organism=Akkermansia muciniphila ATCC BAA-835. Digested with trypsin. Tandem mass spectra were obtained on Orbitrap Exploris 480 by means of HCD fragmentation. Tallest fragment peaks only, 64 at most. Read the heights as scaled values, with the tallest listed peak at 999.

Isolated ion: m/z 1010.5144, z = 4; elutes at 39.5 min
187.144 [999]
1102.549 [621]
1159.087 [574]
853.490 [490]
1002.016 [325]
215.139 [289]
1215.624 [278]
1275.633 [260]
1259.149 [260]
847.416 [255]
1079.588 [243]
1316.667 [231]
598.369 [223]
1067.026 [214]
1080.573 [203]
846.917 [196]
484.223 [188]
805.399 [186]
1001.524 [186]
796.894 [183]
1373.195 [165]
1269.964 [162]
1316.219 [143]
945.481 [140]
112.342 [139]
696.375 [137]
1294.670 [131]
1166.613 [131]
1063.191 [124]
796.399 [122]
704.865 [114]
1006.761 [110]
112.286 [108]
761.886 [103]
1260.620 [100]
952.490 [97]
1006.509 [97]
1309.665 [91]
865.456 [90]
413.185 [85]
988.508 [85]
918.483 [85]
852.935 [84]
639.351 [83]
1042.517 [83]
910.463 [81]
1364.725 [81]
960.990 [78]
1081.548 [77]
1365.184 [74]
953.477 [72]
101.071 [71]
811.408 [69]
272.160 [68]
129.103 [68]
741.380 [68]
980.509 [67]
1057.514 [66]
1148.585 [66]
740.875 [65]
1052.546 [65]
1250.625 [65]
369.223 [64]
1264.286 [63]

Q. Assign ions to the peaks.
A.
y3 +YCK: 413.19
y4 +A: 484.22
y6 +LV: 696.38
y7 +D: 811.41
y9 +LQ: 1052.55
y11 +KE: 1309.67
y16²⁺: 945.48
y18²⁺ +NE: 1067.03
y19²⁺ +A: 1102.55
y20²⁺ +L: 1159.09
y21²⁺ +L: 1215.62
y22²⁺ +S: 1259.15
y24²⁺ +NN: 1373.20
y35³⁺: 1275.63
b2 +TI: 215.14
b3 +G: 272.16
b6 +AVR: 598.37
b9 +PSA: 853.49
b11 +PE: 1079.59
b12 +S: 1166.61
b13 +Q: 1294.67
b14²⁺ +N: 704.87
b15²⁺ +N: 761.89
b16²⁺ +S: 805.40
b18²⁺ +LL: 918.48
b27³⁺: 953.48
y1-H2O: 129.10
y22-NH3²⁺: 1250.63
b16-H2O²⁺: 796.40
b16-NH3²⁺: 796.89
b17-H2O²⁺: 852.94
b20-H2O²⁺: 1002.02
a2: 187.14
imm Q: 101.07

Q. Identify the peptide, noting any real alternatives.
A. TIGAVRPSAPESQNNSLLANEGMYTKKELQDLVAYCK
How sure: secure

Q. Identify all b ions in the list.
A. b2, b3, b6, b9, b11, b12, b13, b14, b15, b16, b18 and b27.

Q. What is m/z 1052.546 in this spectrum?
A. The identity of the m/z 1052.546 peak is y9: the last 9 residues (LQDLVAYCK), charge 1+.